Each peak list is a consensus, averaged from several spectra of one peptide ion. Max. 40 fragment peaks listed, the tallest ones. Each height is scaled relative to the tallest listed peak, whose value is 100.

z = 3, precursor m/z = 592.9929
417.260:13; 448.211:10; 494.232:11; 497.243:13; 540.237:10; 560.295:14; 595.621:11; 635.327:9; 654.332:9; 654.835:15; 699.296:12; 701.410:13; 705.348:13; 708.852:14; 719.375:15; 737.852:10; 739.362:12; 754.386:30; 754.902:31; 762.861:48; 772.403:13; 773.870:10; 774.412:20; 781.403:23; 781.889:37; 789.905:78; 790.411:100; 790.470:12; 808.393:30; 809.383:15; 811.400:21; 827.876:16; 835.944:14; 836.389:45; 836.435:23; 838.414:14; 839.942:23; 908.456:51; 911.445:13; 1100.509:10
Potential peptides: {"VVASIDHVNAPLLWDK": 0.90}
Theoretical neutral mass: 1775.9570 Da | Intensity explained: 30% | Stretches of unproven order: S4-I5, D6-L13, W14-K16
Peak identities:
417.260:13 (none); 448.211:10 (y3); 494.232:11 (none); 497.243:13 (none); 540.237:10 (none); 560.295:14 (none); 595.621:11 (none); 635.327:9 (none); 654.332:9 (y11²⁺); 654.835:15 (y11²⁺+i); 699.296:12 (none); 701.410:13 (none); 705.348:13 (none); 708.852:14 (none); 719.375:15 (none); 737.852:10 (none); 739.362:12 (none); 754.386:30 (y13²⁺); 754.902:31 (none); 762.861:48 (none); 772.403:13 (none); 773.870:10 (none); 774.412:20 (none); 781.403:23 (y14-NH3²⁺); 781.889:37 (none); 789.905:78 (y14²⁺); 790.411:100 (y14²⁺+i); 790.470:12 (none); 808.393:30 (none); 809.383:15 (none); 811.400:21 (none); 827.876:16 (none); 835.944:14 (none); 836.389:45 (none); 836.435:23 (none); 838.414:14 (none); 839.942:23 (none); 908.456:51 (none); 911.445:13 (none); 1100.509:10 (none)

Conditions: The origin of the sample is Zea mays. Fragmentation was carried out by CID.